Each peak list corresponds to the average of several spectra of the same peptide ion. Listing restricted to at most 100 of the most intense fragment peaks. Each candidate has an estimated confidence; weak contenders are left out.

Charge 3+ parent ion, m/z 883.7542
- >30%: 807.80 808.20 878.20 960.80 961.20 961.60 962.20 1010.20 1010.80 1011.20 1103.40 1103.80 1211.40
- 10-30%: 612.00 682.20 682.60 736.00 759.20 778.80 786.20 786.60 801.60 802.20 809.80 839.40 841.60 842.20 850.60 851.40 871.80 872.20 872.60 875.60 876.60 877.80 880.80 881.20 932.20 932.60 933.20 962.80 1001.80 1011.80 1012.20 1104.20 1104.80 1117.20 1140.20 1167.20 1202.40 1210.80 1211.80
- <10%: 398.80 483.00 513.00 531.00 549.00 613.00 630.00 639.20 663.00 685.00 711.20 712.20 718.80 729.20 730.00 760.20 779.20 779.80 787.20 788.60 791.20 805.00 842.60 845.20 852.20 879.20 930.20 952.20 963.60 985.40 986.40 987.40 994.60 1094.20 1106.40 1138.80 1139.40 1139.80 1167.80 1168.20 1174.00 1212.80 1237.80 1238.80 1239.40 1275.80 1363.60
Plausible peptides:
1) VESGAWVGYEHASYQGHQFVLER - confident, 99%
Modifications: none; Molecular formula: C120H169N33O36; Calculated monoisotopic mass: 2648.2408 Da; Matched intensity: 26%; Bonds covered: 11 of 22
Fragment ions: 1363.60 y11, 682.60 y11++, 932.60 y15++, 961.20 y16++ +G, 1010.20 y17++ +V, 1103.80 y18++ +W, 1139.40 y19++ +A, 1167.80 y20++ +G, 1211.40 y21++ +S, 807.80 y21+++, 1275.80 y22++ +E, 930.20 b17++, 1117.20 b20++ +QFV, 786.20 b8 or y13++, 878.20 parent-H2O+++

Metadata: Species: Danio rerio. The peptide ions were fragmented by CID. Low-resolution MS/MS; allow 0.5 m/z on fragment masses.